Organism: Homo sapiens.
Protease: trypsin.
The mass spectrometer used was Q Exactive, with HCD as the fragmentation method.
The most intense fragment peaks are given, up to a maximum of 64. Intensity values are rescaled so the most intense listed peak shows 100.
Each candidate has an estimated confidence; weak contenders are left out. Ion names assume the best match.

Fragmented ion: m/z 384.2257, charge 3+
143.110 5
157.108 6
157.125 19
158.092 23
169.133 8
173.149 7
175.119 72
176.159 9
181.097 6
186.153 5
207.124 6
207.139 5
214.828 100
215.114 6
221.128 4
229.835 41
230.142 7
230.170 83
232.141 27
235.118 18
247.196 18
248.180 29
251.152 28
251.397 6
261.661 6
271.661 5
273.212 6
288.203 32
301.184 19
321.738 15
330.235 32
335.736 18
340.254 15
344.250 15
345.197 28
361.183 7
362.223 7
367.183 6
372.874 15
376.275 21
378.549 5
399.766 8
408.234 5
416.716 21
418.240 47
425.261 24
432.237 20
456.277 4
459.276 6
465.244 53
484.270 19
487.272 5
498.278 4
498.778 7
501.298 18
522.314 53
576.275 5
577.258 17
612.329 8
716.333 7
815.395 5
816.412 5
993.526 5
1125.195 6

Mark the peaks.
ion	m/z
y1-18	157.11
y1-17	158.09
y1	175.12
cleaved tag	230.17
b2^2	251.15
y4^2	261.66
y2	288.20
b1	345.20
p-17^3	378.55
y3-17	408.23
y3	425.26
b5^2	432.24
b2-17	484.27
b2	501.30
y4	522.31
b3-17	612.33

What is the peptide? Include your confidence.
[TMT6plex]-DRQPHLR
Conf.: 99%

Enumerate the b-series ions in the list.
b1, b2 and b5.

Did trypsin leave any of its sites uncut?
Number missed: 1, directly after R2.

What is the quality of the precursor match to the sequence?
Referenced to the computed m/z of 384.2263, the error is -1.5 ppm.

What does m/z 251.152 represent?
The signal at m/z 251.152 is annotated b2^2: the first 2 residues (DR), charge 2+.